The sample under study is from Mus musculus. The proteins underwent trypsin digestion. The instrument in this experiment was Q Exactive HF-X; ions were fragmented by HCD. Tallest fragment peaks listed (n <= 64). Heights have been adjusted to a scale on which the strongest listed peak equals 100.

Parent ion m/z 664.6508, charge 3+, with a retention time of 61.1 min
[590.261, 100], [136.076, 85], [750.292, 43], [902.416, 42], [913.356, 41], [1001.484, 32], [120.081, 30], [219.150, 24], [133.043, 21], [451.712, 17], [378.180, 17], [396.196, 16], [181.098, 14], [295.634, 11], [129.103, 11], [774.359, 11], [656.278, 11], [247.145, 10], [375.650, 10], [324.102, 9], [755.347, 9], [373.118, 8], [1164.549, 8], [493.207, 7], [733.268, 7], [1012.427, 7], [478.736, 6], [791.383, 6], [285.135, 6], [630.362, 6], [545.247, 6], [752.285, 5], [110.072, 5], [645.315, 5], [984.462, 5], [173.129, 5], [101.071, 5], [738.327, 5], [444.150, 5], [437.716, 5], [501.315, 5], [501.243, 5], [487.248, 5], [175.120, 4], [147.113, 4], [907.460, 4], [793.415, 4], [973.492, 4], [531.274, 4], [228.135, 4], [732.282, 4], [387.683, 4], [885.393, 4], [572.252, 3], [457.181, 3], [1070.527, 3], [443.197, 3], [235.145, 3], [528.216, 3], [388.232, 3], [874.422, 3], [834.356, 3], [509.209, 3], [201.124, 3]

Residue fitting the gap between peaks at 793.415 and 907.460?
Gap 114.045: asparagine (N), residue mass 114.043.

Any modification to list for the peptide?
No, none.

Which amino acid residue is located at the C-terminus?
Arginine, i.e. R.

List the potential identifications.
KNYMSNPSYNYEIVNR
Probability correct: 0.99

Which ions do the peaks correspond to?
175.120 y1
388.232 y3
501.315 y4
630.362 y5
793.415 y6
907.460 y7
1070.527 y8
738.327 b6
136.076 imm(Y)

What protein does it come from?
Cytoplasmic dynein 1 heavy chain 1 (Dync1h1, Q9JHU4), residues 3367 to 3382.

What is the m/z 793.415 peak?
That peak, m/z 793.415, is y6: the last 6 residues (YEIVNR), charge 1+.

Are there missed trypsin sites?
Number missed: 1, directly after K1.

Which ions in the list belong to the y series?
y1, y3, y4, y5, y6, y7 and y8.